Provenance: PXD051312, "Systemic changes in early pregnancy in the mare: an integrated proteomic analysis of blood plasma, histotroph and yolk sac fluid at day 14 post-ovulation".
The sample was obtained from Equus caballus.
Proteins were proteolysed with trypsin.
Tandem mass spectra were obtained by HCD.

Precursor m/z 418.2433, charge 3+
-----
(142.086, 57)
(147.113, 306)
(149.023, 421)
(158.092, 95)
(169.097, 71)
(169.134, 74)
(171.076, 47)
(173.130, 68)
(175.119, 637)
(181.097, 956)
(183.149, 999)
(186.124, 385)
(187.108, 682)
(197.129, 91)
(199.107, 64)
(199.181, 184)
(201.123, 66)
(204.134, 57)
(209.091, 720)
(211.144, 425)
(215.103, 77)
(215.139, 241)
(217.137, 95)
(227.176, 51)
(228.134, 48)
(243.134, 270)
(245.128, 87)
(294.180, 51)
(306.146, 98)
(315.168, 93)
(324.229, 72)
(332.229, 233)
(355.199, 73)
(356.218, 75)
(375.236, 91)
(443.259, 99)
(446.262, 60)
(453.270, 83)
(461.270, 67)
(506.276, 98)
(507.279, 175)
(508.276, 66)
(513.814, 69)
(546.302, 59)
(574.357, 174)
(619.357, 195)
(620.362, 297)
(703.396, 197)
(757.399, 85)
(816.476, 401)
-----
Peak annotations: 147.113 y1+ +K, 332.229 y3+ +GK, 461.270 y4+ +E, 574.357 y5+ +L, 703.396 y6+ +E, 816.476 y7+ +L, 513.814 y9++ +PL, 443.259 y4-H2O+, 209.091 b2-H2O+, 306.146 b3-H2O+, 199.107 a2+, 315.168 EGK internal, 324.229 PLL internal, 356.218 LLE internal, 453.270 PLLE internal
Candidate: EPPLLELEGKK (98%)
Explained intensity: 27%
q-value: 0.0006
Order not shown by the fragments: E1-P2, P3-L4, G9-K10